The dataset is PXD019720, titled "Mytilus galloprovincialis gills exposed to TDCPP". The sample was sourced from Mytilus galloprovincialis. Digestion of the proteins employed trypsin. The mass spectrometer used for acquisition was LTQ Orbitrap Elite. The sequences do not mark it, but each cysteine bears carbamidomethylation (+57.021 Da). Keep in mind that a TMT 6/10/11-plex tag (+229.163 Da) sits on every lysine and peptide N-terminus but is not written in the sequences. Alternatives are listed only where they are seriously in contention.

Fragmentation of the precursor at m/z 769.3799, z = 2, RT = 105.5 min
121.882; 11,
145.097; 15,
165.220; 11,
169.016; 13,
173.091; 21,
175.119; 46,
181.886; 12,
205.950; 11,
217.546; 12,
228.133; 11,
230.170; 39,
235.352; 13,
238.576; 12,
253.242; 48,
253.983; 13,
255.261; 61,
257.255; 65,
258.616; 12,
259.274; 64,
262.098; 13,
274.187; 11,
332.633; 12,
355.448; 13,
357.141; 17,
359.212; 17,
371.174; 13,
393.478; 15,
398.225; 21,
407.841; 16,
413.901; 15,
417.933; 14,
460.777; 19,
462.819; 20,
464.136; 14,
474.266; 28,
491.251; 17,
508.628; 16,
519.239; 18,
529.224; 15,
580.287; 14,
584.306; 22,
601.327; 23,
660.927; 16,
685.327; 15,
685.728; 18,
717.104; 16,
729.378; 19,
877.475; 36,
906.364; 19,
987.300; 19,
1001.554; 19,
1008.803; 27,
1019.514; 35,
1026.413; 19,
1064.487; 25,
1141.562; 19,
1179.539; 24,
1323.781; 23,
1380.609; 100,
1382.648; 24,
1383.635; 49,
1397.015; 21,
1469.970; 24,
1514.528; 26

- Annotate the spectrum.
  - 175.119: y1
- 230.170: tag ion
- 359.212: b1
- 474.266: y4
- 491.251: a2
- 519.239: b2
- 729.378: b4
- 1019.514: y9
- 1064.487: b7
- 1179.539: y10

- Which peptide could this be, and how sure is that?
  1. ECPLYGDELGR [almost certain, 98%]

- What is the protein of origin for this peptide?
  Sulfhydryl oxidase (AM593_03126, A0A409VAQ8), residues 107 to 117 (shared; other genes: 2).

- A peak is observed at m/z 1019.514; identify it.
  The signal at m/z 1019.514 is annotated y9: the last 9 residues (PLYGDELGR), charge 1+.

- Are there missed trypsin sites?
  Zero.

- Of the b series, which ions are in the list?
  b1, b2, b4 and b7.